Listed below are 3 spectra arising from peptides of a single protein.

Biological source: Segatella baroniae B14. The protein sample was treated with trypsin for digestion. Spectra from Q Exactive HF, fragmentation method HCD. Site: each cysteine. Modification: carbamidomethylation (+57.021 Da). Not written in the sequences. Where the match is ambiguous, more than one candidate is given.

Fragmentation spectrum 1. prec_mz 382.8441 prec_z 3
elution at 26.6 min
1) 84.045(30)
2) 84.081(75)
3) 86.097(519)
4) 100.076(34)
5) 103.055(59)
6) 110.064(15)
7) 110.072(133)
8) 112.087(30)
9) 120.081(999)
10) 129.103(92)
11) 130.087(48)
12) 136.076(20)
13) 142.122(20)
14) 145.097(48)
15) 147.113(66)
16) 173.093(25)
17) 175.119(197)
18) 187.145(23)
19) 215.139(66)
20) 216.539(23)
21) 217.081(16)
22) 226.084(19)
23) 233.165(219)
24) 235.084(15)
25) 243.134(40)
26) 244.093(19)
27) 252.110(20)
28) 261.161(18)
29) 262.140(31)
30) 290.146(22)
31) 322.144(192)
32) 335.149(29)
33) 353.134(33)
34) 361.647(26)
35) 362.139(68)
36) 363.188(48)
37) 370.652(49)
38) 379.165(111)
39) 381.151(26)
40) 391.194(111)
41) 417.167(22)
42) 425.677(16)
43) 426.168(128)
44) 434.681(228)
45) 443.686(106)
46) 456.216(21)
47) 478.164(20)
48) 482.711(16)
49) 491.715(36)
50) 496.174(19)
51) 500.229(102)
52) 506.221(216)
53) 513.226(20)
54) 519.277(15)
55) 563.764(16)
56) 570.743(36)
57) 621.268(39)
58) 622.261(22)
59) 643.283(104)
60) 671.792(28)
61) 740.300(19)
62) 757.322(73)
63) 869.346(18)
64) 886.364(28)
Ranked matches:
1. FIENHDTDR (high, 99%)
Ions assigned:
1) 84.045(30) [imm(E-H2O)]
2) 84.081(75) [?]
3) 86.097(519) [imm(L/I)]
4) 100.076(34) [?]
5) 103.055(59) [?]
6) 110.064(15) [?]
7) 110.072(133) [imm(H)]
8) 112.087(30) [imm(R-NH3)]
9) 120.081(999) [imm(F)]
10) 129.103(92) [?]
11) 130.087(48) [?]
12) 136.076(20) [?]
13) 142.122(20) [?]
14) 145.097(48) [?]
15) 147.113(66) [?]
16) 173.093(25) [?]
17) 175.119(197) [y1]
18) 187.145(23) [?]
19) 215.139(66) [IE-CO internal]
20) 216.539(23) [?]
21) 217.081(16) [DT internal]
22) 226.084(19) [EN-H2O internal]
23) 233.165(219) [a2]
24) 235.084(15) [?]
25) 243.134(40) [IE internal]
26) 244.093(19) [EN internal]
27) 252.110(20) [NH internal]
28) 261.161(18) [b2]
29) 262.140(31) [?]
30) 290.146(22) [y2]
31) 322.144(192) [y5^2+]
32) 335.149(29) [?]
33) 353.134(33) [?]
34) 361.647(26) [?]
35) 362.139(68) [?]
36) 363.188(48) [?]
37) 370.652(49) [y6-NH3^2+]
38) 379.165(111) [y6^2+]
39) 381.151(26) [ENH internal]
40) 391.194(111) [y3]
41) 417.167(22) [?]
42) 425.677(16) [?]
43) 426.168(128) [?]
44) 434.681(228) [y7-H2O^2+]
45) 443.686(106) [y7^2+]
46) 456.216(21) [?]
47) 478.164(20) [?]
48) 482.711(16) [?]
49) 491.715(36) [y8-NH3^2+]
50) 496.174(19) [?]
51) 500.229(102) [y8^2+]
52) 506.221(216) [y4]
53) 513.226(20) [?]
54) 519.277(15) [?]
55) 563.764(16) [?]
56) 570.743(36) [?]
57) 621.268(39) [?]
58) 622.261(22) [?]
59) 643.283(104) [y5]
60) 671.792(28) [?]
61) 740.300(19) [y6-NH3]
62) 757.322(73) [y6]
63) 869.346(18) [y7-NH3]
64) 886.364(28) [y7]

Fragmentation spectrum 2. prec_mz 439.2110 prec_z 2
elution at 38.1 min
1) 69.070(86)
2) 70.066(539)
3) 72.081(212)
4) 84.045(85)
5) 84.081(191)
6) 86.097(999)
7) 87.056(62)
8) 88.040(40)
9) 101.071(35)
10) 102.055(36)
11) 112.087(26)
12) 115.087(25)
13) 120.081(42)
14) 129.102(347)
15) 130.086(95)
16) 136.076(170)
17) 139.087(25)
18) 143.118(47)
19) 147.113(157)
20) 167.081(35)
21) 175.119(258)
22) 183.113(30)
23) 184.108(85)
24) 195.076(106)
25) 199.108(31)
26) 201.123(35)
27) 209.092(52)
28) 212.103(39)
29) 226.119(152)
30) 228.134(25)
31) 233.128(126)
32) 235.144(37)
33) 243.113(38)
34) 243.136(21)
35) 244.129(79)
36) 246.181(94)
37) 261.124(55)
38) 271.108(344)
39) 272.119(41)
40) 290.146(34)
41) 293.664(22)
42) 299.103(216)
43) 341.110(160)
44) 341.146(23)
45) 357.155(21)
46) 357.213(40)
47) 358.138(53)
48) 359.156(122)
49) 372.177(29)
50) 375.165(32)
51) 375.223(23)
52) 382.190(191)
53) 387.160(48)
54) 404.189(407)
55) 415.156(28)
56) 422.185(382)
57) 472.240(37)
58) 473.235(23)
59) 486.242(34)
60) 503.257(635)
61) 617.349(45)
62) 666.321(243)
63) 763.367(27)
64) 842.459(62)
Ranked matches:
1. NPYVNDR (high, 99%)
Ions assigned:
1) 69.070(86) [?]
2) 70.066(539) [imm(P)]
3) 72.081(212) [imm(V)]
4) 84.045(85) [?]
5) 84.081(191) [?]
6) 86.097(999) [?]
7) 87.056(62) [a1]
8) 88.040(40) [imm(D)]
9) 101.071(35) [?]
10) 102.055(36) [?]
11) 112.087(26) [imm(R-NH3)]
12) 115.087(25) [?]
13) 120.081(42) [?]
14) 129.102(347) [?]
15) 130.086(95) [?]
16) 136.076(170) [imm(Y)]
17) 139.087(25) [?]
18) 143.118(47) [?]
19) 147.113(157) [?]
20) 167.081(35) [?]
21) 175.119(258) [y1]
22) 183.113(30) [?]
23) 184.108(85) [a2]
24) 195.076(106) [b2-NH3]
25) 199.108(31) [?]
26) 201.123(35) [?]
27) 209.092(52) [?]
28) 212.103(39) [b2]
29) 226.119(152) [?]
30) 228.134(25) [?]
31) 233.128(126) [PY-CO internal]
32) 235.144(37) [?]
33) 243.113(38) [?]
34) 243.136(21) [?]
35) 244.129(79) [?]
36) 246.181(94) [?]
37) 261.124(55) [PY internal]
38) 271.108(344) [?]
39) 272.119(41) [?]
40) 290.146(34) [y2]
41) 293.664(22) [?]
42) 299.103(216) [?]
43) 341.110(160) [?]
44) 341.146(23) [?]
45) 357.155(21) [b3-H2O]
46) 357.213(40) [?]
47) 358.138(53) [b3-NH3]
48) 359.156(122) [?]
49) 372.177(29) [?]
50) 375.165(32) [b3]
51) 375.223(23) [?]
52) 382.190(191) [y6^2+]
53) 387.160(48) [y3-NH3]
54) 404.189(407) [y3]
55) 415.156(28) [?]
56) 422.185(382) [?]
57) 472.240(37) [?]
58) 473.235(23) [?]
59) 486.242(34) [?]
60) 503.257(635) [y4]
61) 617.349(45) [?]
62) 666.321(243) [y5]
63) 763.367(27) [y6]
64) 842.459(62) [?]

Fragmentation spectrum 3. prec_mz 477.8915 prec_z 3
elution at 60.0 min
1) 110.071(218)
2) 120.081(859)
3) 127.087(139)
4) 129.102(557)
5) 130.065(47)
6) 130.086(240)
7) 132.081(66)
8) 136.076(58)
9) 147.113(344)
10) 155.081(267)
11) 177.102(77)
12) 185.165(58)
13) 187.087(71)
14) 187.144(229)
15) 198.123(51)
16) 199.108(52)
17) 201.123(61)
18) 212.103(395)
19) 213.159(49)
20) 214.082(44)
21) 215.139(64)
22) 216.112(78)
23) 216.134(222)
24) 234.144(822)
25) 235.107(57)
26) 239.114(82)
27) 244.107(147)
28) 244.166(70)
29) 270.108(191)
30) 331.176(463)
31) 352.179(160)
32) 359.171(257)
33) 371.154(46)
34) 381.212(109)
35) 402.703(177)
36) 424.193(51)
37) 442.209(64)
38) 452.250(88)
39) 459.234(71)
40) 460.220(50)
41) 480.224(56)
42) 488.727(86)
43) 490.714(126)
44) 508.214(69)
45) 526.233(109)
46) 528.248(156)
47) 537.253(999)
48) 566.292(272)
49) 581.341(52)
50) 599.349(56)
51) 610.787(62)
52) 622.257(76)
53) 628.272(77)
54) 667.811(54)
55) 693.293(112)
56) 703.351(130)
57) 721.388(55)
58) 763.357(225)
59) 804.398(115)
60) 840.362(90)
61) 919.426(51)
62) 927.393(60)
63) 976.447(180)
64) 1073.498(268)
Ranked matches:
1. PGGFPGDTHNAFSK (high, 99%)
Ions assigned:
1) 110.071(218) [imm(H)]
2) 120.081(859) [imm(F)]
3) 127.087(139) [a2]
4) 129.102(557) [y1-H2O]
5) 130.065(47) [?]
6) 130.086(240) [y1-NH3]
7) 132.081(66) [?]
8) 136.076(58) [?]
9) 147.113(344) [y1]
10) 155.081(267) [b2]
11) 177.102(77) [?]
12) 185.165(58) [?]
13) 187.087(71) [?]
14) 187.144(229) [?]
15) 198.123(51) [?]
16) 199.108(52) [?]
17) 201.123(61) [?]
18) 212.103(395) [b3]
19) 213.159(49) [?]
20) 214.082(44) [?]
21) 215.139(64) [?]
22) 216.112(78) [?]
23) 216.134(222) [y2-H2O]
24) 234.144(822) [y2]
25) 235.107(57) [FS internal]
26) 239.114(82) [TH internal]
27) 244.107(147) [?]
28) 244.166(70) [?]
29) 270.108(191) [PGD internal]
30) 331.176(463) [a4]
31) 352.179(160) [y6^2+]
32) 359.171(257) [b4]
33) 371.154(46) [PGDT internal]
34) 381.212(109) [y3]
35) 402.703(177) [y7^2+]
36) 424.193(51) [THNA internal]
37) 442.209(64) [?]
38) 452.250(88) [y4]
39) 459.234(71) [?]
40) 460.220(50) [y8^2+]
41) 480.224(56) [?]
42) 488.727(86) [y9^2+]
43) 490.714(126) [b10^2+]
44) 508.214(69) [PGDTH internal]
45) 526.233(109) [b11^2+]
46) 528.248(156) [y10-H2O^2+]
47) 537.253(999) [y10^2+]
48) 566.292(272) [y5]
49) 581.341(52) [?]
50) 599.349(56) [?]
51) 610.787(62) [y11^2+]
52) 622.257(76) [PGDTHN internal]
53) 628.272(77) [b7]
54) 667.811(54) [y13^2+]
55) 693.293(112) [?]
56) 703.351(130) [y6]
57) 721.388(55) [?]
58) 763.357(225) [?]
59) 804.398(115) [y7]
60) 840.362(90) [?]
61) 919.426(51) [y8]
62) 927.393(60) [?]
63) 976.447(180) [y9]
64) 1073.498(268) [y10]

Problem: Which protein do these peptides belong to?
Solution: Putative glycosyl hydrolase, family 13 (PBR_0338, D8DXY9).

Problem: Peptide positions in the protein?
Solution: NPYVNDR (142-148), FIENHDTDR (456-464), PGGFPGDTHNAFSK (515-528).

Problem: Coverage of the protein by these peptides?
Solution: The sequence coverage is 30 of 637 residues, equal to 5%.